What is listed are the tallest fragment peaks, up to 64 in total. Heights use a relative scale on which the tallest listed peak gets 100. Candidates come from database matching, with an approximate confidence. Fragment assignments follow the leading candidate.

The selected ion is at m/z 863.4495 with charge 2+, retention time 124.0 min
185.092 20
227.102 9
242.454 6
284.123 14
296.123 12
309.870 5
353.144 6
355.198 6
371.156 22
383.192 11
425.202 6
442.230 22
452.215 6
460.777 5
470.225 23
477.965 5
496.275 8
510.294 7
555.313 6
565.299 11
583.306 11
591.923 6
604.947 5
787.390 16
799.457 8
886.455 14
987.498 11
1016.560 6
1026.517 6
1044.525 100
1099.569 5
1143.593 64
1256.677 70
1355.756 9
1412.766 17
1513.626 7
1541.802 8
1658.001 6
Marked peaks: 787.39 (y8), 886.46 (y9), 987.50 (y10), 1044.53 (y11), 1143.59 (y12), 1256.68 (y13), 1355.76 (y14), 1412.77 (y15), 1541.80 (y16), 185.09 (b2), 371.16 (b4), 470.23 (b5), 583.31 (b6), 1026.52 (y11-H2O), 296.12 (b3-H2O), 353.14 (b4-H2O), 452.22 (b5-H2O), 565.30 (b6-H2O), 442.23 (a5), 555.31 (a6), 227.10 (int PE), 284.12 (int PEG), 383.19 (int PEGV), 496.28 (int PEGVL)
Putative IDs:
1. SPEGVLVGTVMQGGPAAR	confident, 99%
Mods: none
Intensity explained: 86%
Backbone bonds with an ion: 9 of 17
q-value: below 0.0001
Taxon: Chlorobaculum tepidum
Neutral mass: 1724.884 Da

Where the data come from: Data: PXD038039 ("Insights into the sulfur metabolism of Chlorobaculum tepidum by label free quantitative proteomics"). Organism: Chlorobaculum tepidum TLS. Conditions of this sample: material: whole cell lysate; time: 40 hours post incubation. Enzyme: trypsin. Fragmented by HCD.